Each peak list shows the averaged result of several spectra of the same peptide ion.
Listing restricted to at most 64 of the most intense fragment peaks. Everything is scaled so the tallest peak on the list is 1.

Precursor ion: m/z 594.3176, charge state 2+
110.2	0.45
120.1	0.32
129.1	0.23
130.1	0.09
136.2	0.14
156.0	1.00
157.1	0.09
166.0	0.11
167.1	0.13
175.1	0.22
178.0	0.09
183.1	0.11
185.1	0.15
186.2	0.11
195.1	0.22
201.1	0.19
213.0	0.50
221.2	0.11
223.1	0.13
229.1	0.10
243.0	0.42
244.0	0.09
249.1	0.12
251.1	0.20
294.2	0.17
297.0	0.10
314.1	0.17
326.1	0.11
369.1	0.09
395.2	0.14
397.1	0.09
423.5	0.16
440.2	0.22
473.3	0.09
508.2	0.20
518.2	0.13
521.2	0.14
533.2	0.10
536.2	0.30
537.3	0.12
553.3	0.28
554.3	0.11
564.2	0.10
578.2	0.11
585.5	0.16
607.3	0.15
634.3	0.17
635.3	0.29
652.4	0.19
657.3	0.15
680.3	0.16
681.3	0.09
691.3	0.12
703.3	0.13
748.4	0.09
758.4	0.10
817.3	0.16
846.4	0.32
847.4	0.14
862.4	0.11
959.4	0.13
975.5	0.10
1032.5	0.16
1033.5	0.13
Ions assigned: 110.2 (imm H) | 129.1 (b2) | 156.0 (y1) | 195.1 (y2-18) | 213.0 (y2) | 243.0 (b3) | 314.1 (a4) | 326.1 (y3) | 395.2 (y7(2+)) | 440.2 (y4) | 473.3 (y9(2+)) | 518.2 (b6-18) | 536.2 (b6) | 537.3 (b6 isotope) | 553.3 (y5) | 554.3 (y5 isotope) | 585.5 (parent-18(2+)) | 607.3 (a7) | 635.3 (b7) | 652.4 (y6) | 748.4 (b8) | 846.4 (y8) | 847.4 (y8 isotope) | 862.4 (b9) | 975.5 (b10) | 1032.5 (b11) | 1033.5 (b11 isotope)
Possible peptides:
* AGNVGHVLNLGH, secure
Modifications: none; Monoisotopic mass: 1186.6207 Da; Explained intensity: 56%

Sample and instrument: The biological material was derived from Zea mays. The method of fragmentation was HCD. Low-resolution MS/MS; allow 0.5 m/z on fragment masses.